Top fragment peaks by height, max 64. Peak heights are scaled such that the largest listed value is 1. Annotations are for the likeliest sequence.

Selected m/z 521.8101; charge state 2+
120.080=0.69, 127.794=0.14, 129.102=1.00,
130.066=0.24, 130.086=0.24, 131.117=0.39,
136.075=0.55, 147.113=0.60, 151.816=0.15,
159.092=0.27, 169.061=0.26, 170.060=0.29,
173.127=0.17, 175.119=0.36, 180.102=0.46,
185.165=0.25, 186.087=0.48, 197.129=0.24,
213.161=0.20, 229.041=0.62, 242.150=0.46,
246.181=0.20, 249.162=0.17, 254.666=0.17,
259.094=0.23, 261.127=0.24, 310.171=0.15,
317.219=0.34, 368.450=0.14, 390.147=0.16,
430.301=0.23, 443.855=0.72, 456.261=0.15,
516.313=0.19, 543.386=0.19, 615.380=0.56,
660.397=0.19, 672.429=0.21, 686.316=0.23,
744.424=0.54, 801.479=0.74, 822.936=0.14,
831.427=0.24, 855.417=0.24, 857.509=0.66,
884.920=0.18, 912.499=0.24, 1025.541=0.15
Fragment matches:
* 147.113 = y1 +K
* 246.181 = y2 +V
* 317.219 = y3 +A
* 430.301 = y4 +I
* 543.386 = y5 +L
* 672.429 = y6 +E
* 801.479 = y7 +E
* 242.150 = b2 +LQ
* 129.102 = y1-H2O
* 130.086 = y1-NH3
* 912.499 = y8-NH3
* 456.261 = y8-H2O 2+
Best match: LQEELIAVK (almost certain)
PTMs: none; Backbone bonds with an ion: 7 of 8; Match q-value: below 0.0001; From protein: Ecotropic viral integration site 5 protein homolog (EVI5, O60447); Protein positions: 507-515; Protein's organism: Homo sapiens; Order not shown by the fragments: L1-Q2

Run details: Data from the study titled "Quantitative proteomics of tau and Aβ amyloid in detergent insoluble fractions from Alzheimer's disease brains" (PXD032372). The sample comes from Homo sapiens. The sample: material: frontal cortex; clinical group: Alzheimer's disease. The digestion used trypsin. Which instrument and fragmentation? Orbitrap Eclipse and HCD.